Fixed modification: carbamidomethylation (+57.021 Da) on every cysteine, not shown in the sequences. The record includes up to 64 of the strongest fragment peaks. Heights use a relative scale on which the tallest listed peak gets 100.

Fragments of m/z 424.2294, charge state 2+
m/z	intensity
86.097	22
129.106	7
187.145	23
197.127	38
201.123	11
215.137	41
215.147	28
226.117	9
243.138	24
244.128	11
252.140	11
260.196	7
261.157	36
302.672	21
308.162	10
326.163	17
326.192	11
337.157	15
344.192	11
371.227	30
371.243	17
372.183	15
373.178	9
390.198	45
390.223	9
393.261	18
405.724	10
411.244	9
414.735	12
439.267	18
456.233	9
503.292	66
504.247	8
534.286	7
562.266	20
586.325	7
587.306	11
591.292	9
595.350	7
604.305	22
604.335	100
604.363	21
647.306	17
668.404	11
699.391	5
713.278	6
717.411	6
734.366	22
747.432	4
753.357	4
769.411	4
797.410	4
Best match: LEKSENK
ID confidence: 0.40
Other candidates: KVTEENK (prob. 0.20); other (prob. 0.40)
Neutral mass: 846.444 Da
Assignments for the leading candidate: 261.16 [y2] | 390.20 [y3] | 734.37 [y6] | 243.14 [b2] | 371.23 [b3] | 587.31 [b5] | 244.13 [y2-17] | 372.18 [y3-18] | 373.18 [y3-17] | 215.14 [a2] | 86.10 [imm L/I]

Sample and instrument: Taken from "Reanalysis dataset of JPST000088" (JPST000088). Sample organism: Homo sapiens. The peptides result from digestion with trypsin. Run on TripleTOF 5600.